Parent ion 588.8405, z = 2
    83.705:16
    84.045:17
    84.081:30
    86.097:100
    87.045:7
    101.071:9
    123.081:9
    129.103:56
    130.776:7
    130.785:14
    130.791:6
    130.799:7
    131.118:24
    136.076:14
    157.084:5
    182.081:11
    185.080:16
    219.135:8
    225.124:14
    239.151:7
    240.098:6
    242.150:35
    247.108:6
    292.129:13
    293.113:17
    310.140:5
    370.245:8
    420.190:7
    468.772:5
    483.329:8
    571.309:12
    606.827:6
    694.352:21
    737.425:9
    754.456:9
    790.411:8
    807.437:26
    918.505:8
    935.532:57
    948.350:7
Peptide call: IQKIKQQQY 99%
Formula: C53H89N15O15
Measured neutral mass: 1175.666 Da
Order not fixed by the main ion series: I1-Q2, K5-Q7
Identified fragments:
    83.705:16 (?)
    84.045:17 (Q-NH3 immonium)
    84.081:30 (K-NH3 immonium)
    86.097:100 (L/I immonium)
    87.045:7 (?)
    101.071:9 (Q immonium)
    123.081:9 (?)
    129.103:56 (?)
    130.776:7 (?)
    130.785:14 (?)
    130.791:6 (?)
    130.799:7 (?)
    131.118:24 (?)
    136.076:14 (Y immonium)
    157.084:5 (?)
    182.081:11 (y1)
    185.080:16 (?)
    219.135:8 (?)
    225.124:14 (b2-NH3)
    239.151:7 (?)
    240.098:6 (?)
    242.150:35 (b2)
    247.108:6 (?)
    292.129:13 (y2-H2O)
    293.113:17 (y2-NH3)
    310.140:5 (y2)
    370.245:8 (b3)
    420.190:7 (y3-H2O)
    468.772:5 (?)
    483.329:8 (b4)
    571.309:12 (?)
    606.827:6 (?)
    694.352:21 (y5)
    737.425:9 (?)
    754.456:9 (?)
    790.411:8 (y6-NH3)
    807.437:26 (y6)
    918.505:8 (y7-NH3)
    935.532:57 (y7)
    948.350:7 (?)

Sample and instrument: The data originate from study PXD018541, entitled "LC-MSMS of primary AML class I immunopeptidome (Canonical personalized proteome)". The sample comes from Homo sapiens. The sample: material: leukemic blasts; clinical group: acute myeloid leukemia; extract: MHC class I peptides. Enzyme: none (no digestion step). Analysis was carried out on Q Exactive HF.